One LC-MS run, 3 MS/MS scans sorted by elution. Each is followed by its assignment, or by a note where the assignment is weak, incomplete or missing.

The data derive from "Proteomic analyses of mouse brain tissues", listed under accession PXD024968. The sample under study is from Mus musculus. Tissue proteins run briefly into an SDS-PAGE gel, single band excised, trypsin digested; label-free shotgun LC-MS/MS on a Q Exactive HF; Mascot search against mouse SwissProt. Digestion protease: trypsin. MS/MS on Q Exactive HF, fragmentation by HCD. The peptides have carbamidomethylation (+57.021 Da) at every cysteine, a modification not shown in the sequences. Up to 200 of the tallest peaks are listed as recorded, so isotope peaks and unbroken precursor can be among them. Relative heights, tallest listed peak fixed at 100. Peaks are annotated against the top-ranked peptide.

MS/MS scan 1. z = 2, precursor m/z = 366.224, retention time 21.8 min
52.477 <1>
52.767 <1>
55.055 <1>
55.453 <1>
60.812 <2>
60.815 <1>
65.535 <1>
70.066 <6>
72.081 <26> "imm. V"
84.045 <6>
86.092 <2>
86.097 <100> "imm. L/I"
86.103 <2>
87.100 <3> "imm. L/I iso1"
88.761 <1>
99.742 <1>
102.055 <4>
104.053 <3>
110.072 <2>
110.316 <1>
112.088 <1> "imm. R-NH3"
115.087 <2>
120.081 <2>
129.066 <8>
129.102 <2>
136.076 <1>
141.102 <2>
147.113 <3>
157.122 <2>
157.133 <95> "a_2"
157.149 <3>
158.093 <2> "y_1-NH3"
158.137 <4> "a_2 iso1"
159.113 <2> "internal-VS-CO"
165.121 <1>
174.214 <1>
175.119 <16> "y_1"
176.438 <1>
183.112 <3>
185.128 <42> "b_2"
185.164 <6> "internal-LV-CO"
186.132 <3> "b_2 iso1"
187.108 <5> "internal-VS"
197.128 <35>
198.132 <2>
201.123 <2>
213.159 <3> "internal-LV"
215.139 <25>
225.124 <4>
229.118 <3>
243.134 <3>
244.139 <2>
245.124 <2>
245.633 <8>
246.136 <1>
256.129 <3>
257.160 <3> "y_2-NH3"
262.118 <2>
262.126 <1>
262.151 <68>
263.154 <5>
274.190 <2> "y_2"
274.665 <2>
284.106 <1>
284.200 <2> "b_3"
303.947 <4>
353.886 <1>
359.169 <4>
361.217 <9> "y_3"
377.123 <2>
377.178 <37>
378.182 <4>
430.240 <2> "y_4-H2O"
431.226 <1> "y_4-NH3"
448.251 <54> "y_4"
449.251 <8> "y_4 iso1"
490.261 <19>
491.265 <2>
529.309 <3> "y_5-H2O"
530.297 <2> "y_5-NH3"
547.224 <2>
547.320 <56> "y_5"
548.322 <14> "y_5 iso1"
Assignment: ALVSSVR, probability 75%

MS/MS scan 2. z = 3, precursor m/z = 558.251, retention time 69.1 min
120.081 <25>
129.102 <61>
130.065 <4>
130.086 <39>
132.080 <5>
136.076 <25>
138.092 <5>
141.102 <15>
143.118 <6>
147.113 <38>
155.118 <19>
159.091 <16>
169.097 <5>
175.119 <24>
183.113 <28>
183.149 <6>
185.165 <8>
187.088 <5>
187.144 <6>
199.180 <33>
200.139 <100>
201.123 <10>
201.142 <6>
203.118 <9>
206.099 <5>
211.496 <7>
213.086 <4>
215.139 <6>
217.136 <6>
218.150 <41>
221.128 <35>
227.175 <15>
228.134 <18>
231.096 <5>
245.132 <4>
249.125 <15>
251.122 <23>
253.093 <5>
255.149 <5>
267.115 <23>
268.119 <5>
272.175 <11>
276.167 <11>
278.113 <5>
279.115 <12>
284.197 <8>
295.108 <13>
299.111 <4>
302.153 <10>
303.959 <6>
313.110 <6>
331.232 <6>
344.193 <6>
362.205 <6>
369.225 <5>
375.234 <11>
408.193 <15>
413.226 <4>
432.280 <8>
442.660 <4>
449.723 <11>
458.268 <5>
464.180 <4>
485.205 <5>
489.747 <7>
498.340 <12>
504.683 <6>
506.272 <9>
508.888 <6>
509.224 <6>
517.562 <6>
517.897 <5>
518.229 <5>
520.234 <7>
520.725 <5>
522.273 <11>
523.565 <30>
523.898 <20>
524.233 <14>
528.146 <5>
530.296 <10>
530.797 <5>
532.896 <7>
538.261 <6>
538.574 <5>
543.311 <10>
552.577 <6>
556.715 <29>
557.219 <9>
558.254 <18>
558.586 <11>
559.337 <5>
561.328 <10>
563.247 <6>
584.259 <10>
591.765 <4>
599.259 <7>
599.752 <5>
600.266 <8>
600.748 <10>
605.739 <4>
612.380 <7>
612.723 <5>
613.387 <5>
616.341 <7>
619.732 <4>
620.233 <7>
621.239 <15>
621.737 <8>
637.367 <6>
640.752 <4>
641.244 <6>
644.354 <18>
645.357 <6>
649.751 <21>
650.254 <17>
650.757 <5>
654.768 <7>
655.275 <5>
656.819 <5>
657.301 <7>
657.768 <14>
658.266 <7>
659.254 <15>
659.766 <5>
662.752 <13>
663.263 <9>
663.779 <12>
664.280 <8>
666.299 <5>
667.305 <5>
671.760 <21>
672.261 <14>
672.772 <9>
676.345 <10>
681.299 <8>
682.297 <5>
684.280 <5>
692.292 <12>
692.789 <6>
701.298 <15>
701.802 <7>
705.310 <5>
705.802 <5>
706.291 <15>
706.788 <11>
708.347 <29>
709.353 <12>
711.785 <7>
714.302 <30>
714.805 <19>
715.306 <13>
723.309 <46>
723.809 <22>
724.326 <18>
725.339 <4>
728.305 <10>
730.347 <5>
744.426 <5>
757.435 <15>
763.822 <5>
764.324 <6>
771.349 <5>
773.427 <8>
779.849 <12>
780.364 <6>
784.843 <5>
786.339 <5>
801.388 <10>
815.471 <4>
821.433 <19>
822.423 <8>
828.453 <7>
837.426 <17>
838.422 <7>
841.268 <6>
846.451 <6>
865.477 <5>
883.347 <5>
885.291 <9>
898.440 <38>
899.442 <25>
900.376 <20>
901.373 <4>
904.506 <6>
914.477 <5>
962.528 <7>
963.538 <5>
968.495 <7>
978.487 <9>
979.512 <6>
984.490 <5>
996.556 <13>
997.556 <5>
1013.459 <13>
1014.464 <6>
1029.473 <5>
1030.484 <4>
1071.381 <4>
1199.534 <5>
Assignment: no confident match

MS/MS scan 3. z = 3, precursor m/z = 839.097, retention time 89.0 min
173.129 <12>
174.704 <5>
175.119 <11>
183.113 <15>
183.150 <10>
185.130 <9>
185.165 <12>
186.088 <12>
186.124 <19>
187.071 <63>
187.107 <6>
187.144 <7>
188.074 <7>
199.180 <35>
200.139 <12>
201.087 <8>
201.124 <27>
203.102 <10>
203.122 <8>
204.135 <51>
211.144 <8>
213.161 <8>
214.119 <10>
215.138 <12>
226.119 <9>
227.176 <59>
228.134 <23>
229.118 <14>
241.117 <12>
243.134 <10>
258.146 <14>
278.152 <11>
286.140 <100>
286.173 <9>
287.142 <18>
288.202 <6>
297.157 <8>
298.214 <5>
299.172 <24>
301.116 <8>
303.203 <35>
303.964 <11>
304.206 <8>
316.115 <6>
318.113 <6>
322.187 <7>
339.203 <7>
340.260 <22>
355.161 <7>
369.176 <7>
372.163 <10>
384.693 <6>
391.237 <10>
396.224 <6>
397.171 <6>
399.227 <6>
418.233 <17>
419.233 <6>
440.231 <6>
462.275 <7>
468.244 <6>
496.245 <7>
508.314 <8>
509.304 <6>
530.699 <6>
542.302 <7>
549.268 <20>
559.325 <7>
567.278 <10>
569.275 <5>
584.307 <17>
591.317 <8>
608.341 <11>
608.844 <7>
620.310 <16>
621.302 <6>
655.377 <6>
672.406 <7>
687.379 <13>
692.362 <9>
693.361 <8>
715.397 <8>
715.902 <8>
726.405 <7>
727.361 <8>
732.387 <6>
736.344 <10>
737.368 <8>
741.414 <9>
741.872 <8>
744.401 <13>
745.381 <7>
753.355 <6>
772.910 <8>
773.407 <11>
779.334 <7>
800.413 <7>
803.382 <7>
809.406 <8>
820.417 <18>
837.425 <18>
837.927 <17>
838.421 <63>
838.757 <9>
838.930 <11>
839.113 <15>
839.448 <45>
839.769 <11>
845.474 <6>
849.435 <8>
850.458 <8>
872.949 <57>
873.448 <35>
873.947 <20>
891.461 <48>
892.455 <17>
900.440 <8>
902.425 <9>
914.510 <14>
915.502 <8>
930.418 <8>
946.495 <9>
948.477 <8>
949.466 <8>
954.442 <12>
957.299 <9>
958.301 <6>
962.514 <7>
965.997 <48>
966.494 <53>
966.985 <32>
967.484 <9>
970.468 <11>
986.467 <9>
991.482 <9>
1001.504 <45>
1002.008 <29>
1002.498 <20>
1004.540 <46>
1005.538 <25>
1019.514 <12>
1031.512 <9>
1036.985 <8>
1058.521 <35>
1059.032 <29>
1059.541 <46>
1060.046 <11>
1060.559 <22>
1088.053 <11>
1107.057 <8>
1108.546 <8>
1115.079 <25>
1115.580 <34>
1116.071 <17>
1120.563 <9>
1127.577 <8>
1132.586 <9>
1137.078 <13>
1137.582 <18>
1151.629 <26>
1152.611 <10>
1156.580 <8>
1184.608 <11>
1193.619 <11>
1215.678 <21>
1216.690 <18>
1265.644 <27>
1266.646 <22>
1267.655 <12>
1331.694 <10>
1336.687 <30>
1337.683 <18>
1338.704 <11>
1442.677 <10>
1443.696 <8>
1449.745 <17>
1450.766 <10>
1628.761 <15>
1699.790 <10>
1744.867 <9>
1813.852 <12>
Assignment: not identified